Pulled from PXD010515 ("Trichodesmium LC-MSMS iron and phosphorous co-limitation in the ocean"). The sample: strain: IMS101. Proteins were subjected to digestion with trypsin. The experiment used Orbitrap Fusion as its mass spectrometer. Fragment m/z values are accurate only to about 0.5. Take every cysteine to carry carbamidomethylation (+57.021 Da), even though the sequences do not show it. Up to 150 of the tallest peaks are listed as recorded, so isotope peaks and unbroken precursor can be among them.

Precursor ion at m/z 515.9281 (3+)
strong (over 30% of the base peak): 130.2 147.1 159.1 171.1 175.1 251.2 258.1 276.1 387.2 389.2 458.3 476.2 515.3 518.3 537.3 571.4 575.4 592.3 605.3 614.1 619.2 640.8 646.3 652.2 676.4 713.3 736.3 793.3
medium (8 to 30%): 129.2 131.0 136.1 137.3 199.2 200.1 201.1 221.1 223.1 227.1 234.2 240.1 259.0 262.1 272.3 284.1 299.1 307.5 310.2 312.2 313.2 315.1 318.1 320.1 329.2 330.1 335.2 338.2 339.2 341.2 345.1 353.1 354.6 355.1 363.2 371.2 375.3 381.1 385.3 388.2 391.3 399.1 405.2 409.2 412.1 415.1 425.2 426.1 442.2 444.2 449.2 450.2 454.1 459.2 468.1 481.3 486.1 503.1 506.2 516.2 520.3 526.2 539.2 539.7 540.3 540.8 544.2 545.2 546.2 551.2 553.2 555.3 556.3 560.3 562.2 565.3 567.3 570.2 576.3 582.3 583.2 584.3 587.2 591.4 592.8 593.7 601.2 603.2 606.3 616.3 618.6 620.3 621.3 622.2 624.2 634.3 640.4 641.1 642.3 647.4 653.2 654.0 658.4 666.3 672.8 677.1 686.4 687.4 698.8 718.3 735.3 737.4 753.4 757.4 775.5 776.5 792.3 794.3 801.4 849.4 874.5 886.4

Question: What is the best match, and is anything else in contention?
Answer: LHSAQDTFAWLEK (secure)

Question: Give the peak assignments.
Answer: 276.1 [y2] | 575.4 [y4] | 605.3 [y10++] | 646.3 [y5] | 389.2 [y3] | 251.2 [b2] | 793.3 [y6] | 159.1 [Imm-W] | 537.3 [b5] | 147.1 [y1] | 652.2 [b6] | 753.4 [b7] | 409.2 [b4] | 647.4 [y5 M+1] | 576.3 [y4 M+1] | 338.2 [b3] | 320.1 [b3-H2O] | 223.1 [a2] | 794.3 [y6 M+1] | 310.2 [a3]